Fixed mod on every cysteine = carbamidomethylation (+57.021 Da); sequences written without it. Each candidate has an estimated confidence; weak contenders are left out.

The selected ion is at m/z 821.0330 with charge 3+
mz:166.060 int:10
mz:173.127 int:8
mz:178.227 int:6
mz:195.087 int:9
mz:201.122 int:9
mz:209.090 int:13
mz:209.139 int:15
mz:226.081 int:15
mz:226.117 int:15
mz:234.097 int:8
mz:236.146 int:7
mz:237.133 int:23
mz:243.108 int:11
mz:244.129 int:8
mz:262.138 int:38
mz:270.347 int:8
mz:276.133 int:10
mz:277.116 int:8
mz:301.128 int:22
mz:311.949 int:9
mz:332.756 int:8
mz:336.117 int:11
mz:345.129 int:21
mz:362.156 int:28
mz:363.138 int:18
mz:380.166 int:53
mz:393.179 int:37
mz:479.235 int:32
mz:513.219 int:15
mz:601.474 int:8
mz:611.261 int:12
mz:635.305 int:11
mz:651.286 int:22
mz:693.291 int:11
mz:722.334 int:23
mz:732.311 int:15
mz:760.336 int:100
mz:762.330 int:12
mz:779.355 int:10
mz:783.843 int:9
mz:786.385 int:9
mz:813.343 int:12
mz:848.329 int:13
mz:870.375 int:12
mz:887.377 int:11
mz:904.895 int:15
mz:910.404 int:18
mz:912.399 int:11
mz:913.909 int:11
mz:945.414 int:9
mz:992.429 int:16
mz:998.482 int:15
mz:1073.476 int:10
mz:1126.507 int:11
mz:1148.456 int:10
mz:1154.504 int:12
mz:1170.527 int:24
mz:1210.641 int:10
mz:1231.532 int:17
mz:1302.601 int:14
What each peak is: 173.127 is IS-CO internal; 195.087 is HG internal; 201.122 is IS internal; 209.139 is HV-CO internal; 226.081 is b_2-NH3; 237.133 is HV internal; 243.108 is b_2; 244.129 is y_2-H2O; 262.138 is y_2; 301.128 is YH internal; 336.117 is GDY internal; 362.156 is b_3-H2O; 363.138 is b_3-NH3; 380.166 is b_3; 393.179 is y_3; 479.235 is b_4; 635.305 is y_5; 722.334 is y_6; 732.311 is b_13++; 762.330 is b_6-NH3; 779.355 is b_6; 870.375 is b_15++; 904.895 is b_16-H2O++; 910.404 is y_16++; 913.909 is b_16++; 998.482 is y_8; 1126.507 is a_10; 1154.504 is b_10; 1170.527 is y_10
Candidates, best first:
1. NQHVYHGGNFHGDYISLEMDK (prob. 0.99)
Molecular formula: C108H153N31O34S
Matched intensity: 54%
Bonds covered: 12 of 20
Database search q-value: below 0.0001
Order not shown by the fragments: N1-Q2, G7-F10, G12-D13, Y14-I15, L17-E18, D20-K21

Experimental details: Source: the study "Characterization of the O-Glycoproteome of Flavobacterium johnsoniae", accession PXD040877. The specimen is from Flavobacterium johnsoniae UW101. Sample conditions: strain: UW101; material: soluble fraction; extract: SDS-PAGE gel bands, trypsin digest. The digestion used trypsin. The experiment used Orbitrap Fusion Lumos as its mass spectrometer.